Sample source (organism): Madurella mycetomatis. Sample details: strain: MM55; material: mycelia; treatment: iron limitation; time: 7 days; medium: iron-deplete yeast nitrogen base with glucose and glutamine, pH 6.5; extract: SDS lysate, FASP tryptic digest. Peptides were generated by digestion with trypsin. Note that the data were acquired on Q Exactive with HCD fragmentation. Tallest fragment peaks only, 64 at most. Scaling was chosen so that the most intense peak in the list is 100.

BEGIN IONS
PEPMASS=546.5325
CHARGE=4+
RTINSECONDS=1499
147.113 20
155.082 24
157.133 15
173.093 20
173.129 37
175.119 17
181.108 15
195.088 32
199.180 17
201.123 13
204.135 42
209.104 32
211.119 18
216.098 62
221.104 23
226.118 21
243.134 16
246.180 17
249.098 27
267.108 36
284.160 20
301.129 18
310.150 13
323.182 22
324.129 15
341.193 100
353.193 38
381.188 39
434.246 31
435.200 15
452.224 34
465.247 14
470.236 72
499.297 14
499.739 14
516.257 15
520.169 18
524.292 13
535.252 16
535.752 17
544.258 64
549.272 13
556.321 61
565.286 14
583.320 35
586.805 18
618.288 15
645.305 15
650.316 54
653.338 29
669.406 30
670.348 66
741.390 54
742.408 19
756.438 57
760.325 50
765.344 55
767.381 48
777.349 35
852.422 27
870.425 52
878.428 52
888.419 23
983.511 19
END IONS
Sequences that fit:
1) ATAHYTDKQALIEASIEHGK (99%)
Modifications: none
Chemical formula: C95H151N27O32
Error: -0.4 ppm
Intensity explained: 55%
Bond coverage: 14 of 19
Residues the ladder does not order: A1-T2, A3-H4, Y5-T6, Q9-L11
Peaks accounted for:
y_1	147.113
y_2	204.135
y_3	341.193
y_4	470.236
y_5	583.320
y_6	670.348
y_7	741.390
y_8	870.425
y_9	983.511
b_2	173.093
b_4	381.188
b_6	645.305
b_7	760.325
b_8	888.419
y_3-18	323.182
y_4-18	452.224
y_8-18	852.422
b_2-18	155.082
b_3-18	226.118
b_9-18^2	499.739
b_10-18^2	535.252
b_10-17^2	535.752
a_4	353.193
SI-28 internal	173.129
AH-28 internal	181.108
HG internal	195.088
SI internal	201.123
AH internal	209.104
IE internal	243.134
EH-18 internal	249.098
EH internal	267.108
HY internal	301.129
TAH internal	310.150
EHG internal	324.129